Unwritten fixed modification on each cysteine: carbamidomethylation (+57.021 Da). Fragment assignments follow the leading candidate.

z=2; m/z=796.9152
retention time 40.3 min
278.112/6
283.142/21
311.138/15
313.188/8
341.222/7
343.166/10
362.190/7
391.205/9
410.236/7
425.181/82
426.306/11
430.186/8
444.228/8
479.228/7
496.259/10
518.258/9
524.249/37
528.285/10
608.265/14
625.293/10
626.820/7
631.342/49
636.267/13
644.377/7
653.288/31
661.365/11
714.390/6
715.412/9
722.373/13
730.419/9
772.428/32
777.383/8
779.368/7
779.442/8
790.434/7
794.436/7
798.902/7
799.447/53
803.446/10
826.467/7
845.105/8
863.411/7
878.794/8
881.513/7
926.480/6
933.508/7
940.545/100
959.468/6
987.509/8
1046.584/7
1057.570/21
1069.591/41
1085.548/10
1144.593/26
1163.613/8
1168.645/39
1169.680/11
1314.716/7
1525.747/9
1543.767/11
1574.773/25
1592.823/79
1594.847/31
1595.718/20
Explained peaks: 518.258: y5; 631.342: y6 +I; 730.419: y7 +V; 940.545: y9 +PL; 1069.591: y10 +E; 1168.645: y11 +V; 311.138: b2 +YF; 425.181: b3 +N; 524.249: b4 +V; 653.288: b5 +E; 826.467: y8-NH3; 636.267: b5-NH3; 1057.570: b9-H2O; 283.142: a2; 625.293: a5; 1592.823: p
Proposed peptide: YFNVEPLVIGENAK
Certainty: very high, 99%
Monoisotopic mass: 1591.8246 Da
Share of listed intensity explained: 51%
Backbone bonds with an ion: 7 of 13
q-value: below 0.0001
Protein: Type III pantothenate kinase (coaX, Q9A6Z1)
Position in protein: 81-94
Organism: Caulobacter vibrioides
Neutral mass: 1591.816 Da
Residues whose order the peaks leave open: Y1-F2, P6-L7, G10-K14

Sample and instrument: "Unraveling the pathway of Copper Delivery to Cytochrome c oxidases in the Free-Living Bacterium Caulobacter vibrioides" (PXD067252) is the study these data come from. The material is from Caulobacter vibrioides NA1000. Recorded for this sample: strain: NA1000; material: whole cells. Digestion: trypsin. Spectra were acquired on timsTOF Pro.